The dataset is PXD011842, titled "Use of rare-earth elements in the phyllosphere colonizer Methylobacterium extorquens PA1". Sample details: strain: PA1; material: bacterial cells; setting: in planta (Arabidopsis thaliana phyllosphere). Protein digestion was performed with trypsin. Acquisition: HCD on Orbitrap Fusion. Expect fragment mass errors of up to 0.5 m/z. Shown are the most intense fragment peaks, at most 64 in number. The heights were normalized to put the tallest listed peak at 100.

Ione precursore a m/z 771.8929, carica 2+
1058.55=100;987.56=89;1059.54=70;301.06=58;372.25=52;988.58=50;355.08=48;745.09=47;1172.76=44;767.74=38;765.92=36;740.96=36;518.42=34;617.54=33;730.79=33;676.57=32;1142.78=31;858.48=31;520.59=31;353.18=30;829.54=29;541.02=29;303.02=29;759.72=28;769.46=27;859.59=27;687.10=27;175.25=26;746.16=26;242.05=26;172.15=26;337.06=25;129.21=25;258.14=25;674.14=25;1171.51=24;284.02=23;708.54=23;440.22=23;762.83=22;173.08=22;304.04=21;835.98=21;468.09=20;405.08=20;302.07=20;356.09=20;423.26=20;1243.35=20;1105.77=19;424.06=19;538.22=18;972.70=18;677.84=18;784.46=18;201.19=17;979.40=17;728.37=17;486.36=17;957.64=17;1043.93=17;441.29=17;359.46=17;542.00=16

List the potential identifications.
* NGEALAEIQAEIER (99%)

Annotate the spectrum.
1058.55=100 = y9;987.56=89 = y8;1059.54=70 = y9 13C;301.06=58 = b3;372.25=52 = b4;988.58=50 = y8 13C;355.08=48 = b4-NH3;745.09=47 = ?;1172.76=44 = ?;767.74=38 = ?;765.92=36 = ?;740.96=36 = ?;518.42=34 = ?;617.54=33 = y5;730.79=33 = ?;676.57=32 = ?;1142.78=31 = ?;858.48=31 = y7;520.59=31 = ?;353.18=30 = ?;829.54=29 = ?;541.02=29 = ?;303.02=29 = ?;759.72=28 = ?;769.46=27 = ?;859.59=27 = ?;687.10=27 = ?;175.25=26 = y1;746.16=26 = ?;242.05=26 = ?;172.15=26 = b2;337.06=25 = ?;129.21=25 = ?;258.14=25 = ?;674.14=25 = ?;1171.51=24 = y10;284.02=23 = b3-NH3;708.54=23 = ?;440.22=23 = ?;762.83=22 = parent-H2O²⁺;173.08=22 = ?;304.04=21 = ?;835.98=21 = ?;468.09=20 = b5-NH3;405.08=20 = ?;302.07=20 = ?;356.09=20 = ?;423.26=20 = ?;1243.35=20 = ?;1105.77=19 = ?;424.06=19 = ?;538.22=18 = b6-H2O;972.70=18 = ?;677.84=18 = ?;784.46=18 = ?;201.19=17 = ?;979.40=17 = b10-H2O;728.37=17 = y6-NH3;486.36=17 = ?;957.64=17 = ?;1043.93=17 = ?;441.29=17 = ?;359.46=17 = ?;542.00=16 = ?

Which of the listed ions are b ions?
b2, b3 and b4.